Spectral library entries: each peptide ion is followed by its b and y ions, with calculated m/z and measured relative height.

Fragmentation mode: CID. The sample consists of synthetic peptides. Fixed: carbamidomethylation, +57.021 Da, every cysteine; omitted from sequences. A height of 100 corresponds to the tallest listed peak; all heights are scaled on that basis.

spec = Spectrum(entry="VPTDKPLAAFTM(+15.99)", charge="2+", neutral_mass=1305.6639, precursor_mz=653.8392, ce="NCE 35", mz_values=[197.128, 267.101, 298.176, 376.221, 411.740, 413.203, 414.169, 447.258, 447.741, 485.206, 505.255, 520.792, 541.298, 555.779, 556.244, 571.316, 604.305, 638.351, 751.435, 766.380, 822.472, 893.509, 894.475, 1009.502, 1040.578, 1110.550, 1141.625, 1207.603], intensity_values=[2, 53, 3, 4, 2, 15, 58, 1, 2, 24, 29, 7, 27, 5, 19, 25, 84, 2, 26, 35, 58, 100, 70, 11, 90, 30, 41, 3], label=["b2", "y2", "b3", "b7++", "b8++", "b4", "y3", "b9++", "y8++", "y4", "y9++", "b10++", "b5", "y10++", "y5", "b11++", "y11++", "b6", "b7", "y7", "b8", "b9", "y8", "y9", "b10", "y10", "b11", "y11"])

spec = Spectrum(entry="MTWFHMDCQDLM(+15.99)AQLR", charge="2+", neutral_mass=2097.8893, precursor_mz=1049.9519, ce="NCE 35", mz_values=[416.262, 419.175, 487.299, 634.334, 703.302, 747.418, 767.334, 806.806, 834.343, 840.868, 842.325, 862.445, 933.908, 949.370, 984.432, 990.504, 1109.400, 1150.534, 1237.459, 1265.561, 1352.486, 1396.602, 1465.570, 1533.661, 1612.605, 1680.729, 1683.642, 1811.701, 1924.785], intensity_values=[10, 5, 20, 10, 40, 55, 75, 10, 45, 50, 5, 20, 60, 55, 15, 15, 10, 65, 15, 100, 65, 95, 25, 50, 15, 5, 5, 5, 15], label=["y3", "b3", "y4", "y5", "b5", "y6", "y12++", "b12++", "b6", "y13++", "b13++", "y7", "y14++", "b7", "y15++", "y8", "b8", "y9", "b9", "y10", "b10", "y11", "b11", "y12", "b12", "y13", "b13", "b14", "b15"])

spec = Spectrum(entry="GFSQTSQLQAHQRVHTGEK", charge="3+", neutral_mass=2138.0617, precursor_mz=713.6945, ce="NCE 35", mz_values=[276.155, 292.129, 413.730, 420.188, 434.225, 477.759, 521.235, 546.289, 571.283, 581.807, 608.267, 645.837, 657.315, 670.352, 702.379, 735.366, 736.326, 766.408, 784.900, 809.924, 849.410, 853.430, 860.448, 903.953, 924.477, 932.464, 954.512, 967.993, 977.469, 996.985, 1185.565], intensity_values=[1, 3, 1, 1, 3, 4, 8, 8, 3, 7, 2, 96, 5, 8, 67, 3, 1, 16, 2, 73, 3, 6, 100, 4, 34, 3, 1, 74, 2, 12, 2], label=["y2", "b3", "y7++", "b4", "y4", "y8++", "b5", "y9++", "y5", "y10++", "b6", "y11++", "b12++", "y6", "y12++", "b13++", "b7", "y13++", "b14++", "y14++", "b8", "b15++", "y15++", "b16++", "y16++", "b17++", "y8", "y17++", "b9", "b18++", "b11"])

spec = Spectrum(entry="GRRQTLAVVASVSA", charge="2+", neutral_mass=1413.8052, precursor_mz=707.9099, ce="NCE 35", mz_values=[214.130, 363.187, 370.231, 392.233, 434.225, 441.767, 491.301, 498.290, 526.820, 533.293, 570.336, 599.337, 601.349, 619.870, 632.361, 663.386, 679.399, 712.421, 783.458, 816.483, 882.527, 917.530, 981.595, 1052.632, 1139.664, 1201.690, 1238.733], intensity_values=[1, 1, 15, 19, 4, 41, 54, 9, 5, 9, 100, 11, 12, 76, 9, 96, 12, 3, 9, 1, 14, 1, 12, 11, 4, 14, 4], label=["b2", "y4", "b3", "b7++", "y5", "b8++", "b9++", "b4", "b10++", "y6", "b11++", "b5", "y12++", "b12++", "y7", "b13++", "y13++", "b6", "b7", "y9", "b8", "y10", "b9", "b10", "b11", "y12", "b12"])

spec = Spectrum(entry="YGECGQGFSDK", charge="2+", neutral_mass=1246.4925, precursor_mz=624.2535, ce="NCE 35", mz_values=[221.092, 262.140, 349.172, 350.135, 449.690, 496.240, 510.165, 514.211, 542.722, 553.262, 567.187, 681.320, 695.245, 738.342, 752.267, 898.372, 899.335, 986.367, 1027.415, 1084.436, 1101.394], intensity_values=[20, 11, 52, 25, 9, 24, 27, 25, 21, 77, 6, 12, 20, 84, 8, 100, 46, 9, 25, 33, 28], label=["b2", "y2", "y3", "b3", "y8++", "y4", "b4", "y9++", "y10++", "y5", "b5", "y6", "b6", "y7", "b7", "y8", "b8", "b9", "y9", "y10", "b10"])

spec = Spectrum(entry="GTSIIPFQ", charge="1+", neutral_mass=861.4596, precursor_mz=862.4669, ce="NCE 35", mz_values=[294.145, 359.193, 391.198, 472.277, 504.282, 569.329, 617.366, 704.398, 716.398], intensity_values=[4, 2, 100, 8, 7, 2, 2, 2, 10], label=["y2", "b4", "y3", "b5", "y4", "b6", "y5", "y6", "b7"])

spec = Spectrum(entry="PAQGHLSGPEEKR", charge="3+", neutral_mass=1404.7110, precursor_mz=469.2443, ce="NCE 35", mz_values=[169.097, 175.119, 246.122, 297.156, 303.214, 329.680, 346.180, 354.177, 358.190, 374.690, 401.706, 423.217, 432.257, 458.248, 491.236, 526.778, 552.259, 555.289, 561.299, 604.320, 616.307, 619.318, 654.836, 658.352, 691.352, 715.373, 748.374, 802.405], intensity_values=[10, 10, 3, 7, 21, 14, 17, 10, 14, 14, 14, 10, 24, 100, 21, 17, 31, 21, 10, 7, 21, 45, 48, 7, 3, 10, 3, 10], label=["b2", "y1", "b5++", "b3", "y2", "y5++", "b7++", "b4", "y6++", "b8++", "y7++", "b9++", "y3", "y8++", "b5", "y9++", "b11++", "y10++", "y4", "b6", "b12++", "y11++", "y12++", "y5", "b7", "y6", "b8", "y7"])